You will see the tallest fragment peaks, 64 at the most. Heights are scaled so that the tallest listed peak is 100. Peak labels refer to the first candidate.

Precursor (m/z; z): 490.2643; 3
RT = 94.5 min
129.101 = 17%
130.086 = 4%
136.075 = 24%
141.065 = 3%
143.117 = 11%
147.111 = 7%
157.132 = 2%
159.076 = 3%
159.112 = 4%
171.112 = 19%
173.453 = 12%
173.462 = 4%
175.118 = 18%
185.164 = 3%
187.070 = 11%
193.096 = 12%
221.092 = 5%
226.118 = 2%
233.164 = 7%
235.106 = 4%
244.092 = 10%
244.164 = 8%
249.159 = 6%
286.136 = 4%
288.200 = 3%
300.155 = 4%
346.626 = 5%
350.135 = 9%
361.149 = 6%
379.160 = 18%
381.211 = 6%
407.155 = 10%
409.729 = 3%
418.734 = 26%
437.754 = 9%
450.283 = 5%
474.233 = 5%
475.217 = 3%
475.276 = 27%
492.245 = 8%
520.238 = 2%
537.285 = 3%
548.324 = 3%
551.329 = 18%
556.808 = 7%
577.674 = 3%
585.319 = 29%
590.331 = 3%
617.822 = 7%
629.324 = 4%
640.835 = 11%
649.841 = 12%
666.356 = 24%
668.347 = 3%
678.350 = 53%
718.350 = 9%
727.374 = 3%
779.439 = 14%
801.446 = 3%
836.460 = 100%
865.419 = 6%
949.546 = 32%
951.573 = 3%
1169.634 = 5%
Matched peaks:
y1 +R	175.118
y3 +FK	450.283
y4 +T	551.329
y5 +D	666.356
y6 +L	779.439
y7 +G	836.460
y7++	418.734
y8 +I	949.546
y8++	475.276
y9++ +Y	556.808
y10 +G	1169.634
y10++	585.319
y11++ +E	649.841
y12++ +G	678.350
b2 +LG	171.112
b3 +E	300.155
b5 +GY	520.238
y7-H2O++	409.729
y11-H2O++	640.835
a2	143.117
a5	492.245
GE-CO internal	159.076
GE internal	187.070
GY-CO internal	193.096
GY internal	221.092
GEG internal	244.092
EGY internal	350.135
GEGY internal	407.155
Y immonium	136.075
Rank 1: LGEGYIGLDTFKR
Probability correct: 0.99
Competing matches: none
Mods: none
Chemical formula: C67H105N17O20
Theoretical neutral mass: 1467.7722 Da
Precursor error: -0.8 ppm
Matched intensity: 73%
Cleavages seen: 11 of 12
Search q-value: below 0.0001
From protein: Probable endonuclease 4 (nfo, A0ABV1D841)

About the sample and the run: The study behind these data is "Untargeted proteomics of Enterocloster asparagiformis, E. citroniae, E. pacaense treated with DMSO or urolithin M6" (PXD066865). The sample: material: cell lysate; treatment: vehicle (DMSO); time: 4 h. Cleaved with trypsin. Spectra from Orbitrap Fusion.